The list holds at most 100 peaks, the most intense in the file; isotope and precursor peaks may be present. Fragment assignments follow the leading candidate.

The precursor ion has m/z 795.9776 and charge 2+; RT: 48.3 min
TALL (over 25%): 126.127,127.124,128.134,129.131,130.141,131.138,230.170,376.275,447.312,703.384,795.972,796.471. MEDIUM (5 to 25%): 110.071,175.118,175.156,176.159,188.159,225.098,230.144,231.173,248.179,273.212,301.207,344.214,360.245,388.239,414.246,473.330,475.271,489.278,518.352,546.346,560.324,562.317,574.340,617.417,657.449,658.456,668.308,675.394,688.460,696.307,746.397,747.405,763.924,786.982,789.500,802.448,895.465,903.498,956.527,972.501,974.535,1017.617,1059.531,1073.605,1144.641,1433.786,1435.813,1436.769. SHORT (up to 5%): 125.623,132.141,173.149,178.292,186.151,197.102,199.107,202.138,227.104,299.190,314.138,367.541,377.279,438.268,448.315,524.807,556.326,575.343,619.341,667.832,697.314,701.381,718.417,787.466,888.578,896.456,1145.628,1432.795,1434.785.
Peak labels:
y1	376.28
y2	447.31
y3	518.35
y4	617.42
y5	688.46
y6	789.50
y7	888.58
y8	1017.62
b1	301.21
b2	388.24
b3	475.27
b4	574.34
b5	703.38
b6	802.45
b7	903.50
b8	974.54
b9	1073.61
b10	1144.64
b4-18	556.33
b8-18	956.53
a1	273.21
a2	360.25
a4	546.35
precursor-17^2	787.47
precursor^2	795.97
cleaved tag	230.17
reporter	126.13
reporter	127.12
reporter	128.13
reporter	129.13
reporter	130.14
reporter	131.14
reporter M+1	132.14
cleaved tag M+1	231.17
y1 M+1	377.28
y2 M+1	448.32
b4 M+1	575.34
precursor^2 M+1	796.47
Proposed peptides: {"(tmt)-ASSVEVTAVAAK(tmt)": "almost certain"}
PTMs: a TMT 6/10/11-plex tag on the N-terminus and a TMT 6/10/11-plex tag on K12
Elemental formula: C64[13C]8H125N15[15N]2O22
Calculated monoisotopic mass: 1589.9394 Da
Protein: Prenylcysteine oxidase 1-like (Pcyox1l, Q8C7K6)
Protein's organism: Mus musculus
Observed mass: 1589.941 Da
Peptide ends: one end was not made by the enzyme
Stretches of unproven order: none

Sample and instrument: Organisms in this study: Homo sapiens and Mus musculus. The sample: method: TMT isobaric labelling, high pH reversed-phase fractionation, nanoLC-MS/MS DDA; fraction: fraction 11. The digestion used trypsin. The peptide ions were fragmented by HCD.